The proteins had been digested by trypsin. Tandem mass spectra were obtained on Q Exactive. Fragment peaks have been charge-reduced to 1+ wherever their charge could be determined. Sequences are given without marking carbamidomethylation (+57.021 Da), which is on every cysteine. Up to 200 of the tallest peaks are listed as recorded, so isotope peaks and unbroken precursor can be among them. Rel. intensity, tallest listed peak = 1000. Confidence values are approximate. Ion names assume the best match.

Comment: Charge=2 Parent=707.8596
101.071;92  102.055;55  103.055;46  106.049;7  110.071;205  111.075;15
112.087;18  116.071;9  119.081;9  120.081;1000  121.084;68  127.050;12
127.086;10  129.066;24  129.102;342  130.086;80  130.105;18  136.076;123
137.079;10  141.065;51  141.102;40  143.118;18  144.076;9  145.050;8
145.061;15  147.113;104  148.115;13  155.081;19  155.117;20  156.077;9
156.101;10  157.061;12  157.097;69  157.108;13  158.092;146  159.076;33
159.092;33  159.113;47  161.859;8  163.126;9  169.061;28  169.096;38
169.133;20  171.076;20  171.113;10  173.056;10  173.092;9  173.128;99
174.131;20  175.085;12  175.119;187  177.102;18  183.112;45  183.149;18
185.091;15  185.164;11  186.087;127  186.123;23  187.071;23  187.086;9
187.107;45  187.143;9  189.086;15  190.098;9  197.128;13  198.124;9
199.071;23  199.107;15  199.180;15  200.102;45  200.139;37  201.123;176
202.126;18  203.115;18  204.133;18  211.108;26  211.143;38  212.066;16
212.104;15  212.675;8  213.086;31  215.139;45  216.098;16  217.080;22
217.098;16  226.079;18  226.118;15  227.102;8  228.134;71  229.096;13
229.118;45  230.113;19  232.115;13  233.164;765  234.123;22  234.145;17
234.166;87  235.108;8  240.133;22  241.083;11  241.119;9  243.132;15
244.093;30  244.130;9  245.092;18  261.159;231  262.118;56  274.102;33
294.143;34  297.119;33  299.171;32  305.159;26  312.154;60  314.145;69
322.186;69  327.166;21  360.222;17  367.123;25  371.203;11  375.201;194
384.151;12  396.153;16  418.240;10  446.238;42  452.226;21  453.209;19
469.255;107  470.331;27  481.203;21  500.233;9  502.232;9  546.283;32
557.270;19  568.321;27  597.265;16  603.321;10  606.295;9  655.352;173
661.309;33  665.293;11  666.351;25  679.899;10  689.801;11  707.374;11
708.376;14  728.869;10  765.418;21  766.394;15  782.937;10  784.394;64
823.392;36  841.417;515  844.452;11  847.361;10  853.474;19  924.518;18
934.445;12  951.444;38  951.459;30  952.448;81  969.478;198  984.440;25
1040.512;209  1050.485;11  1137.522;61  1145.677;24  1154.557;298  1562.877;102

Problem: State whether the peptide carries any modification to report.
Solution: No, there is none to report.

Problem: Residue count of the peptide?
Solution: Number of residues: 12.

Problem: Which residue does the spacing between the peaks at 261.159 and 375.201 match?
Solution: The difference is 114.042, which corresponds to asparagine (N), residue mass 114.043.

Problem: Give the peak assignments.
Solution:
175.119,y_1+
322.186,y_2+
469.255,y_3+
568.321,y_4+
655.352,y_5+
784.394,y_6+
841.417,y_7+
969.478,y_8+
1040.512,y_9+
1154.557,y_10+
261.159,b_2+
375.201,b_3+
446.238,b_4+
157.108,y_1-H2O+
158.092,y_1-NH3+
305.159,y_2-NH3+
452.226,y_3-NH3+
766.394,y_6-H2O+
951.459,y_8-H2O+
952.448,y_8-NH3+
1137.522,y_10-NH3+
557.270,b_5-NH3+
233.164,a_2+
418.240,a_4+
159.076,GE-CO internal
159.113,SV-CO internal
169.061,GE-H2O internal
169.096,SV-H2O internal
186.087,NA internal
187.071,GE internal
187.107,SV internal
189.086,ES-CO internal
199.071,ES-H2O internal
200.102,AQ internal
200.139,IN-CO internal
217.080,ES internal
228.134,IN internal
274.102,GES internal
299.171,INA internal
314.145,NAQ internal
101.071,immonium Q
102.055,immonium E
112.087,immonium R-NH3
120.081,immonium F
121.084,immonium F 13C
234.166,a_2+ 13C

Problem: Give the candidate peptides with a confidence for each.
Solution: FINAQGESVFFR
Conf.: 99%

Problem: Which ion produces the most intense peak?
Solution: m/z 120.081 represents immonium F, namely the immonium ion of phenylalanine.

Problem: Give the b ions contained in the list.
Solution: b2, b3 and b4.

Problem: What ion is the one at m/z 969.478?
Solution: The peak at m/z 969.478 comes from y_8+, that is, the last 8 residues (QGESVFFR), charge 1+.